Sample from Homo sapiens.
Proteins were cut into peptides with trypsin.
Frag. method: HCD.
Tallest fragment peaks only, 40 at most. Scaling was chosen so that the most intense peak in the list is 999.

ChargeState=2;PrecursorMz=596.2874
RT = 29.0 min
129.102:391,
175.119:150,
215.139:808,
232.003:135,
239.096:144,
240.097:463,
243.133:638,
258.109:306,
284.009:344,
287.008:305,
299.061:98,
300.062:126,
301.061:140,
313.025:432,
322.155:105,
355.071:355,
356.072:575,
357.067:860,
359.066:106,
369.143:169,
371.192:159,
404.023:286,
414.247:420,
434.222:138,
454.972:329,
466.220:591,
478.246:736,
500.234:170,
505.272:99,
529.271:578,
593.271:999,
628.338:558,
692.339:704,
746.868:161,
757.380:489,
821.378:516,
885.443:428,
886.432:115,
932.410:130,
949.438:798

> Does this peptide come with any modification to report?
Yes. Modification list: oxidation on M9.

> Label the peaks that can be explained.
175.119 -> y1 | 322.155 -> y2 | 478.246 -> y4 | 593.271 -> y5 | 692.339 -> y6 | 821.378 -> y7 | 949.438 -> y8 | 243.133 -> b2 | 371.192 -> b3 | 500.234 -> b4 | 414.247 -> y4-CH4SO | 529.271 -> y5-CH4SO | 628.338 -> y6-CH4SO | 757.380 -> y7-CH4SO | 885.443 -> y8-CH4SO | 932.410 -> y8-NH3 | 466.220 -> y8-H2O++ | 215.139 -> a2 | 240.097 -> internal EQ-H2O | 258.109 -> internal EQ

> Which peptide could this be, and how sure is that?
* LEQEVDGVM[+15.9949]R (99%)

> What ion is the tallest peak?
At m/z 593.271 the ion is y5, which denotes the last 5 residues (DGVMR), charge 1+.